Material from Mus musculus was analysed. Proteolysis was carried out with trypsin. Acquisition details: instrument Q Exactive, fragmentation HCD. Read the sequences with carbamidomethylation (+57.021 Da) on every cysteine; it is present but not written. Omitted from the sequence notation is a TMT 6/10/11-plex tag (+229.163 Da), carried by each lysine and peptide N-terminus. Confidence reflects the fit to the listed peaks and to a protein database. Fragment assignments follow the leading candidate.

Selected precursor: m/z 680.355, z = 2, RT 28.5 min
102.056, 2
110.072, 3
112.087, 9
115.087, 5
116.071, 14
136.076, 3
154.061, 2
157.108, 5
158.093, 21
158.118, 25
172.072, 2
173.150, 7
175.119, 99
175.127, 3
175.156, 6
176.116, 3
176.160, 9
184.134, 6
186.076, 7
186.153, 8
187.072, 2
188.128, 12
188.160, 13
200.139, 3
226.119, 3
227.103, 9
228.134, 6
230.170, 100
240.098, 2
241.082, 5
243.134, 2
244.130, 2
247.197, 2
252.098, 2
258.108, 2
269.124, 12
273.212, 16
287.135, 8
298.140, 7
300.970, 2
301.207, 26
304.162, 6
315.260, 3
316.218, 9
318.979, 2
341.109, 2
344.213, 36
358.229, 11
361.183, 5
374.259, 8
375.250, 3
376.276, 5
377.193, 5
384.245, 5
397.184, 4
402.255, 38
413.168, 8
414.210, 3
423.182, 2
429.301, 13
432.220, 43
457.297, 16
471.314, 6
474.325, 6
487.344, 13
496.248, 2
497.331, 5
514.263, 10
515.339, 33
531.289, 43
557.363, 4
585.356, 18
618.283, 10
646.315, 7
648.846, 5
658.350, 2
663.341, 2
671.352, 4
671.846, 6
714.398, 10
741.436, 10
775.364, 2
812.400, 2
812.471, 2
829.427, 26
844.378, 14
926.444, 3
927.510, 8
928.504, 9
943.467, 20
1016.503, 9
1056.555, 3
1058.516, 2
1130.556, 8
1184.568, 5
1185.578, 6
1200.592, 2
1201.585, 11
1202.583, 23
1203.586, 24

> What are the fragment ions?
102.056 [imm(E)]; 112.087 [imm(R-NH3)]; 157.108 [y1-H2O]; 158.093 [y1-NH3]; 175.119 [y1]; 230.170 [tag ion]; 287.135 [y2-NH3]; 304.162 [y2]; 316.218 [a1]; 344.213 [b1]; 429.301 [a2]; 457.297 [b2]; 514.263 [y4-NH3]; 531.289 [y4]; 557.363 [a3]; 585.356 [b3]; 646.315 [y5]; 671.352 [precursor-H2O++]; 671.846 [precursor-NH3++]; 714.398 [b4]; 775.364 [y6]; 812.400 [b5-NH3]; 829.427 [b5]; 926.444 [b6-NH3]; 943.467 [b6]; 1016.503 [y8]; 1056.555 [b7]

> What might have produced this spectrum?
{"NLQEDNLER": 0.99}

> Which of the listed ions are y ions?
y1, y2, y4, y5, y6 and y8.

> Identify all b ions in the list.
b1, b2, b3, b4, b5, b6 and b7.